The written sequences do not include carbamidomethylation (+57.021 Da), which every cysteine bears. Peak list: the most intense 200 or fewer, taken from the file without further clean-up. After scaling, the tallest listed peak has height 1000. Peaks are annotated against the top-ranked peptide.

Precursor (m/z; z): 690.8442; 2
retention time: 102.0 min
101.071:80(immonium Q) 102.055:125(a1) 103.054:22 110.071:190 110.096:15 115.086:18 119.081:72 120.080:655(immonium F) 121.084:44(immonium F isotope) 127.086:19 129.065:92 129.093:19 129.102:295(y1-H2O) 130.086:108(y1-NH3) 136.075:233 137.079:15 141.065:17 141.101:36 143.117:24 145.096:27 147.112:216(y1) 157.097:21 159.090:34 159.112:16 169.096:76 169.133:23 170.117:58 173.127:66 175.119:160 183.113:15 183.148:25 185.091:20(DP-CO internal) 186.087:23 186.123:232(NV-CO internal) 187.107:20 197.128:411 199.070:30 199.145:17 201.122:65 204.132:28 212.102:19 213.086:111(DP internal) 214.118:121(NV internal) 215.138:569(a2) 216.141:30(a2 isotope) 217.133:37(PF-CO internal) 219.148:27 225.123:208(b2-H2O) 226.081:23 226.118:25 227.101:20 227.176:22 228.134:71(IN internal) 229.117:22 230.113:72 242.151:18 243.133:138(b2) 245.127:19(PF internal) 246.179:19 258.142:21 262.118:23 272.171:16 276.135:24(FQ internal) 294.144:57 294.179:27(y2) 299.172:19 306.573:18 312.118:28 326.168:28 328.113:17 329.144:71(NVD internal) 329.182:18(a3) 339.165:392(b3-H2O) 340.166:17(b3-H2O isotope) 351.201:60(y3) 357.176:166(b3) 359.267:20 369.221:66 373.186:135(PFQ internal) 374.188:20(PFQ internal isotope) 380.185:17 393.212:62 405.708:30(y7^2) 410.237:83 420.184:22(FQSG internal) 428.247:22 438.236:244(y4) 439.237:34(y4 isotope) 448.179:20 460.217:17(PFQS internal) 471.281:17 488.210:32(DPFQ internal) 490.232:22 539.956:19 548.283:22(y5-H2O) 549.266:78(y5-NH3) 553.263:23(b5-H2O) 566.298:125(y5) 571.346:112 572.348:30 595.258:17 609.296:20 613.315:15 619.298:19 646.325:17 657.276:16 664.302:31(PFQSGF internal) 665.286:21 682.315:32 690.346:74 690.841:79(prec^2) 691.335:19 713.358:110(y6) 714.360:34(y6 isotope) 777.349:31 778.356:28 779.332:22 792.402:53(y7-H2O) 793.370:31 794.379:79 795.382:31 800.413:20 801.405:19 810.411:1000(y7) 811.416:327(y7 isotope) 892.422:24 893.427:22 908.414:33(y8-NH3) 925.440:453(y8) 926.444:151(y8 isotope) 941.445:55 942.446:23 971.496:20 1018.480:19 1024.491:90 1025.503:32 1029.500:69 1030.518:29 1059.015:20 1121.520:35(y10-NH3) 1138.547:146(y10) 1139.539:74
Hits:
#1 EINVDPFQSGFK (high)
Molecular formula: C63H93N15O20
Theoretical neutral mass: 1379.6721 Da
Precursor error: +1.2 ppm
Share of listed intensity explained: 65%
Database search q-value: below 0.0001
From protein: REL (MEDL_2397, A0A8S3PVQ6)
Protein positions: 207-218
Protein's organism: Mytilus edulis
Precursor neutral mass: 1379.674 Da
Residues whose order the peaks leave open: E1-I2

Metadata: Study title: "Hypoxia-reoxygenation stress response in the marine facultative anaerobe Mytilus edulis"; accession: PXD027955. Source species: Mytilus edulis. The sample: material: digestive gland mitochondria; extract: phosphoprotein enrichment; treatment: normoxic control. The enzyme used for digestion was trypsin. Spectra were acquired on Q Exactive.